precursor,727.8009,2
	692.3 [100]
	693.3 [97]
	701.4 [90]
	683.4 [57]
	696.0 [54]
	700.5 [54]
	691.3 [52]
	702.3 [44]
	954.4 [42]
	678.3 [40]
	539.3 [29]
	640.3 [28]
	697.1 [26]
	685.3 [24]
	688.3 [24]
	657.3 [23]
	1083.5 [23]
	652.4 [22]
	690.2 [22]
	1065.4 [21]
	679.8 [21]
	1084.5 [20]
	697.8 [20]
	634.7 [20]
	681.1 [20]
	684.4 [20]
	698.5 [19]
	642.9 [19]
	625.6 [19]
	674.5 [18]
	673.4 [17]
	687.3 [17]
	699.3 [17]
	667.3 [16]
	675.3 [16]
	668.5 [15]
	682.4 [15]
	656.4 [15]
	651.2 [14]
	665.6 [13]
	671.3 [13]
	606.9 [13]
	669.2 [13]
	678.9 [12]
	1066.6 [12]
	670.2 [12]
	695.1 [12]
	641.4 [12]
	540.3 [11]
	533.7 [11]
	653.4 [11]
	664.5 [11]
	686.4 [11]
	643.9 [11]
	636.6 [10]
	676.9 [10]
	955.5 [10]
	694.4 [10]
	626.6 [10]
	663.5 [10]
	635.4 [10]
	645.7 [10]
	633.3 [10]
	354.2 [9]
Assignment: ADGGAEY(ph)ATYQTK
Conf.: high
Lower-ranked matches: ADGGAEYAT(ph)YQTK (very low)
Too few site-determining ions to place the modification firmly.
Modified residues: phosphorylation on Y7
Monoisotopic mass: 1453.5763 Da
Precursor error: +7.6 ppm
Explained intensity: 18%
Backbone bonds with an ion: 5 of 12
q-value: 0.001
Order not fixed by the main ion series: D2-A5, Y7-A8, Y10-K13
Interpreted peaks for the first candidate:
	692.3 [100] "y(12) 2+"
	693.3 [97] "n/a"
	701.4 [90] "n/a"
	683.4 [57] "n/a"
	696.0 [54] "n/a"
	700.5 [54] "n/a"
	691.3 [52] "n/a"
	702.3 [44] "n/a"
	954.4 [42] "y(7)"
	678.3 [40] "n/a"
	539.3 [29] "y(4)"
	640.3 [28] "y(5)"
	697.1 [26] "n/a"
	685.3 [24] "n/a"
	688.3 [24] "n/a"
	657.3 [23] "n/a"
	1083.5 [23] "y(8)"
	652.4 [22] "n/a"
	690.2 [22] "n/a"
	1065.4 [21] "n/a"
	679.8 [21] "n/a"
	1084.5 [20] "n/a"
	697.8 [20] "n/a"
	634.7 [20] "n/a"
	681.1 [20] "n/a"
	684.4 [20] "n/a"
	698.5 [19] "n/a"
	642.9 [19] "n/a"
	625.6 [19] "n/a"
	674.5 [18] "n/a"
	673.4 [17] "n/a"
	687.3 [17] "n/a"
	699.3 [17] "n/a"
	667.3 [16] "n/a"
	675.3 [16] "n/a"
	668.5 [15] "n/a"
	682.4 [15] "n/a"
	656.4 [15] "n/a"
	651.2 [14] "n/a"
	665.6 [13] "n/a"
	671.3 [13] "n/a"
	606.9 [13] "n/a"
	669.2 [13] "n/a"
	678.9 [12] "n/a"
	1066.6 [12] "n/a"
	670.2 [12] "n/a"
	695.1 [12] "n/a"
	641.4 [12] "y(5) isotope"
	540.3 [11] "y(4) isotope"
	533.7 [11] "n/a"
	653.4 [11] "n/a"
	664.5 [11] "n/a"
	686.4 [11] "n/a"
	643.9 [11] "n/a"
	636.6 [10] "n/a"
	676.9 [10] "n/a"
	955.5 [10] "y(7) isotope"
	694.4 [10] "n/a"
	626.6 [10] "n/a"
	663.5 [10] "n/a"
	635.4 [10] "n/a"
	645.7 [10] "n/a"
	633.3 [10] "n/a"
	354.2 [9] "b(5)-H2O"

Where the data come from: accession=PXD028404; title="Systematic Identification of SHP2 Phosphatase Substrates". The sample was prepared from Homo sapiens. Proteins were proteolysed with trypsin. The instrument in this experiment was LTQ Orbitrap Velos; ions were fragmented by CID. Fragment masses are of low resolution, good to about 0.5 m/z.